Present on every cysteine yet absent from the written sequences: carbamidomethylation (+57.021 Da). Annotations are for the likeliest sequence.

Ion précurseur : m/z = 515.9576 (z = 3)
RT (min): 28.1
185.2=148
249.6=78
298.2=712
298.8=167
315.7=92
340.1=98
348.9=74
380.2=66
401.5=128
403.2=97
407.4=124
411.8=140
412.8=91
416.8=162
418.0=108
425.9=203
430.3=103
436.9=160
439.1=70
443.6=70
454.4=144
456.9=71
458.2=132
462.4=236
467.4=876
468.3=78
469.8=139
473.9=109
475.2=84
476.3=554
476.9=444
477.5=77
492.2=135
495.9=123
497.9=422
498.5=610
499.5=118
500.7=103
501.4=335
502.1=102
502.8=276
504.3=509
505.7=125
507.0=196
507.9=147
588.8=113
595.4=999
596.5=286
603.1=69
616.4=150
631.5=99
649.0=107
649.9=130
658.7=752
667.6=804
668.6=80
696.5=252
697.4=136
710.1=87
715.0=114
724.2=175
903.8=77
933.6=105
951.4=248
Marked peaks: y3 +LLR = 401.5, y4 +P = 498.5, y4^2 = 249.6, y5 +P = 595.4, y5^2 = 298.2, y6 +T = 696.5, y6^2 = 348.9, y10^2 = 603.1, y11^2 +E = 667.6, y12^2 +I = 724.2, b5 = 616.4, b7^2 +SF = 425.9, b8 +T = 951.4, b8^2 = 476.3, b12^3 = 458.2, y8-18^2 = 456.9, b7-18^2 = 416.8, b8-18^2 = 467.4, a2 = 185.2, y4 iso1 = 499.5, y5 iso1 = 596.5, y6 iso1 = 697.4
Ranking:
1. VIEHHSFTPPLLR [99%]
Calculated monoisotopic mass: 1544.8463 Da; Explained intensity: 51%; Bond coverage: 9 of 12; Species: Trypanosoma brucei

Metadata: This sample is of Trypanosoma brucei origin. Conditions of this sample: material: cell lysate; treatment: affinity pull-down with TbUMSBP2 bait; extract: high-salt eluate, SDS-PAGE gel band, tryptic digest. Protease: trypsin. Measured on LTQ Orbitrap (CID). Fragments were measured at unit resolution, so match them within 0.5 m/z.